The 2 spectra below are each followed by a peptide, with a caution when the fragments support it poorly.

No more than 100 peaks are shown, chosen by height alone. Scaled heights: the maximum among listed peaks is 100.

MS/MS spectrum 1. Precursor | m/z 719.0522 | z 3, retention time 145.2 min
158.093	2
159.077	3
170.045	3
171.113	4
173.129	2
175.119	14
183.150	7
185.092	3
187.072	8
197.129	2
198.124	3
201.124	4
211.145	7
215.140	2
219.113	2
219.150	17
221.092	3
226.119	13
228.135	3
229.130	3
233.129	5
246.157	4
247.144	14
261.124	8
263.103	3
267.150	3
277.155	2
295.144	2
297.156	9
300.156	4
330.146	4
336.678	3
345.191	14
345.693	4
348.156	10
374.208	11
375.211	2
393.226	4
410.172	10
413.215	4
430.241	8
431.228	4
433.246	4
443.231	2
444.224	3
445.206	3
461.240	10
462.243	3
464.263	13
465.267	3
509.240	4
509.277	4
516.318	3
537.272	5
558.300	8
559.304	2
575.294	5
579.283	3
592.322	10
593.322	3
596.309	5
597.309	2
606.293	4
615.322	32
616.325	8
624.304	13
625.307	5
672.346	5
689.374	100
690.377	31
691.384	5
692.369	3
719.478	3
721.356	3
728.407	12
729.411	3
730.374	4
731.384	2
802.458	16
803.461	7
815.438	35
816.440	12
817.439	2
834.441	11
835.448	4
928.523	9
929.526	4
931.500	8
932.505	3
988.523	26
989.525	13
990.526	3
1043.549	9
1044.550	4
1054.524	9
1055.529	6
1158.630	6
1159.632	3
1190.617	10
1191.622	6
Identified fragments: nothing assigned
Likeliest peptide: no reliable match

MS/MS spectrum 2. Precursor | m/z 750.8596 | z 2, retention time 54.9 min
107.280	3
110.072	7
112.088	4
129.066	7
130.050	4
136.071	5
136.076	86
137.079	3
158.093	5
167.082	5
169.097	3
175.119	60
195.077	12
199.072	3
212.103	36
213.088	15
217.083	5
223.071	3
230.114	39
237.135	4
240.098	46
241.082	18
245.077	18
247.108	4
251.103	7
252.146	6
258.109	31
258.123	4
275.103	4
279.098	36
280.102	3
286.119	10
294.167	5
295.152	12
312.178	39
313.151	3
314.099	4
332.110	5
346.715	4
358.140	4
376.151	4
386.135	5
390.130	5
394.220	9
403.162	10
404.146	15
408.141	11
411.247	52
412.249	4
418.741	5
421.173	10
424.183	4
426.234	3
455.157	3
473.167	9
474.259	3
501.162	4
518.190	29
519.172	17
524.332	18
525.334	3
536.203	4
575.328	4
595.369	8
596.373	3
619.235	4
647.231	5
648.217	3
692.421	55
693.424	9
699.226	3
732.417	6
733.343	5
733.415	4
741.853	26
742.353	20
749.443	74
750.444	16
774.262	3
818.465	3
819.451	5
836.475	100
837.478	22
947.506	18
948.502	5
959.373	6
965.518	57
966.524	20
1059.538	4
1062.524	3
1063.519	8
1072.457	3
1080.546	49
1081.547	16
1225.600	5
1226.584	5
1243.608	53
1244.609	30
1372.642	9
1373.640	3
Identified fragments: nothing assigned
Likeliest peptide: not identified

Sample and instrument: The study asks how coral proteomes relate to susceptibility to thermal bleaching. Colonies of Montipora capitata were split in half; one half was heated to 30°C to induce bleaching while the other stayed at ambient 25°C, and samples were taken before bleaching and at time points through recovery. Sample details: organism: Montipora capitata; material: coral tissue and skeletal matrix. The protease here was trypsin. The measurements used Q Exactive as the mass spectrometer and HCD for fragmentation.